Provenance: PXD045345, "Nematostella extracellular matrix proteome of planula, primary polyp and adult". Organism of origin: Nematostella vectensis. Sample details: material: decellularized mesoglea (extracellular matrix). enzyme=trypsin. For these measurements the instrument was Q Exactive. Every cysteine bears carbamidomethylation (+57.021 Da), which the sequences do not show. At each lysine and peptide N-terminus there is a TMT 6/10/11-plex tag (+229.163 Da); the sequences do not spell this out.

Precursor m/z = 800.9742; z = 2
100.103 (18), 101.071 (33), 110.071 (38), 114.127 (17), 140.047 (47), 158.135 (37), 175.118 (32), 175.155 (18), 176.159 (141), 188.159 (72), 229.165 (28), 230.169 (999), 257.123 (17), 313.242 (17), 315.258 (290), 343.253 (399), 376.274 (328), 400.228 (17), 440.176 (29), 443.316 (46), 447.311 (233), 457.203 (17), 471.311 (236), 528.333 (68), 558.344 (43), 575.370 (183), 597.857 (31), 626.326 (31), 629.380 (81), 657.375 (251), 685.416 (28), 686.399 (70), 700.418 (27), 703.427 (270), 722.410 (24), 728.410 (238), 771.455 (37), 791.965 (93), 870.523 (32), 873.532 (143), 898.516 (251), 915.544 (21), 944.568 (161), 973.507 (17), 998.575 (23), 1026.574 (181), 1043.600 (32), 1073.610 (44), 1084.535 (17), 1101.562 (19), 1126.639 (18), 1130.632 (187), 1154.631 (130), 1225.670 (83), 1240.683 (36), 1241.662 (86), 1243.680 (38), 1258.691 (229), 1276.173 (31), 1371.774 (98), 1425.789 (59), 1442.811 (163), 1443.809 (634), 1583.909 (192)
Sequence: IQGEAAVQQAK
Est. probability: 0.99
Close rivals: -
Mods: only the fixed ones
Chemical formula: C64[13C]8H123N17[15N]2O21
Error: -0.7 ppm
Matched intensity: 74%
Cleavages seen: 9 of 10
Precursor neutral mass: 1599.934 Da
Residues the ladder does not order: A6-V7
Ion assignments:
100.103 18 ?
101.071 33 imm. Q
110.071 38 ?
114.127 17 ?
140.047 47 ?
158.135 37 ?
175.118 32 ?
175.155 18 ?
176.159 141 ?
188.159 72 ?
229.165 28 ?
230.169 999 tag ion
257.123 17 int QQ
313.242 17 ?
315.258 290 a1
343.253 399 b1
376.274 328 y1
400.228 17 ?
440.176 29 ?
443.316 46 a2
447.311 233 y2
457.203 17 ?
471.311 236 b2
528.333 68 b3
558.344 43 y3-NH3
575.370 183 y3
597.857 31 ?
626.326 31 ?
629.380 81 a4
657.375 251 b4
685.416 28 y4-H2O
686.399 70 y4-NH3
700.418 27 a5
703.427 270 y4
722.410 24 ?
728.410 238 b5
771.455 37 ?
791.965 93 precursor-H2O^2
870.523 32 a7
873.532 143 y6
898.516 251 b7
915.544 21 ?
944.568 161 y7
973.507 17 ?
998.575 23 a8
1026.574 181 b8
1043.600 32 ?
1073.610 44 y8
1084.535 17 ?
1101.562 19 ?
1126.639 18 a9
1130.632 187 y9
1154.631 130 b9
1225.670 83 b10
1240.683 36 y10-H2O
1241.662 86 y10-NH3
1243.680 38 ?
1258.691 229 y10
1276.173 31 ?
1371.774 98 ?
1425.789 59 ?
1442.811 163 ?
1443.809 634 ?
1583.909 192 ?